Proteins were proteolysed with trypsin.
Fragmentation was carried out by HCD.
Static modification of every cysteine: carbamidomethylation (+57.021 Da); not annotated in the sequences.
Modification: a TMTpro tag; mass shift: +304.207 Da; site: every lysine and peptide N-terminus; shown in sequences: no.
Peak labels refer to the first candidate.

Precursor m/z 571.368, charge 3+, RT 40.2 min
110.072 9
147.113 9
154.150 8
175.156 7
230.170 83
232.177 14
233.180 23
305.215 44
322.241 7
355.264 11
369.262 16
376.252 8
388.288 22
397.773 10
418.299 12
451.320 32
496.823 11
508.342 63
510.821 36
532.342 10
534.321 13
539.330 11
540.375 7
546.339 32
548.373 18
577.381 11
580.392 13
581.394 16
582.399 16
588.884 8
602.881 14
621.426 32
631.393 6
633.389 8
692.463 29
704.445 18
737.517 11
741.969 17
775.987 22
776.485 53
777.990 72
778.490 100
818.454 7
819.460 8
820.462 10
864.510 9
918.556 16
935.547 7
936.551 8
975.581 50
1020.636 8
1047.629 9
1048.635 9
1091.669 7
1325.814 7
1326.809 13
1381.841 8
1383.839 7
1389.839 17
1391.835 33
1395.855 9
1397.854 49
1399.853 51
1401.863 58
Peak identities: 305.215 tag ion | 369.262 b1++ | 397.773 b2++ | 451.320 y1+ | 508.342 y2+ | 510.821 b4++ | 546.339 b5++ | 602.881 b6++ | 621.426 y3+ | 631.393 b7++ | 692.463 y4+ | 737.517 b1+ | 918.556 y6+ | 975.581 y7+ | 1020.636 b4+ | 1091.669 b5+
Suggested sequence: KGPEALGK
How sure: 0.99
Modified residues: only the fixed ones; Explained intensity: 30%; From protein: Phosphatidylinositol 4-phosphate 3-kinase C2 domain-containing subunit alpha (PIK3C2A, O00443); Precursor neutral mass: 1711.082 Da; Order not shown by the fragments: P3-E4